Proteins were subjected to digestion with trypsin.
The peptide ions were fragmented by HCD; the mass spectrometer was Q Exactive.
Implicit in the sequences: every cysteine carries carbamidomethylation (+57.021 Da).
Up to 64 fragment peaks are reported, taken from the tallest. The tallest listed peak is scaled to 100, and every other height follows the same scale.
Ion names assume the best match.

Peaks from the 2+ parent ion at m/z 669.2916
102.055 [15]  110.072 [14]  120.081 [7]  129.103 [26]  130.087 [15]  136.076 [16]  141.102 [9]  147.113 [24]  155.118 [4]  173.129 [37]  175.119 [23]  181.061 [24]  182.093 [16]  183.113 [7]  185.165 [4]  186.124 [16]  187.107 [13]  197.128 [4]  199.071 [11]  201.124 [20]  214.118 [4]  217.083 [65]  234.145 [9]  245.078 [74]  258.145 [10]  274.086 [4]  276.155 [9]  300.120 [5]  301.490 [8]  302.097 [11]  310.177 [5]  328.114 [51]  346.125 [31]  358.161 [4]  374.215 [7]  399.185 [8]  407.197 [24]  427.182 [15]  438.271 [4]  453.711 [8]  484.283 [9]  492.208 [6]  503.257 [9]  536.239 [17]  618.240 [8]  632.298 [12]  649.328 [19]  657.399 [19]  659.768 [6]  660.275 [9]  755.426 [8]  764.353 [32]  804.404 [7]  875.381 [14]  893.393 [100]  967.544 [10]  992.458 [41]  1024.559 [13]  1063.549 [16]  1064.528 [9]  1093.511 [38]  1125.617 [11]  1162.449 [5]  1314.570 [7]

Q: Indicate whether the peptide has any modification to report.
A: No reportable modification.

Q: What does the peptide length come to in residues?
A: A total of 11 residues.

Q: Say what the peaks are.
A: y1 at 147.113 | y2 at 276.155 | y3 at 407.197 | y4 at 536.239 | y5 at 649.328 | y6 at 764.353 | y7 at 893.393 | y8 at 992.458 | y9 at 1093.511 | b2 at 245.078 | b3 at 346.125 | y1-H2O at 129.103 | y1-NH3 at 130.087 | y2-H2O at 258.145 | y5-NH3 at 632.298 | y7-H2O at 875.381 | b3-H2O at 328.114 | b4-H2O at 427.182 | a2 at 217.083 | internal TV-CO at 173.129 | internal TV-H2O at 183.113 | internal TV at 201.124 | internal EDL at 358.161 | E immonium at 102.055

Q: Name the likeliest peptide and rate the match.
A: DETVEDLEMEK (confidence 99%)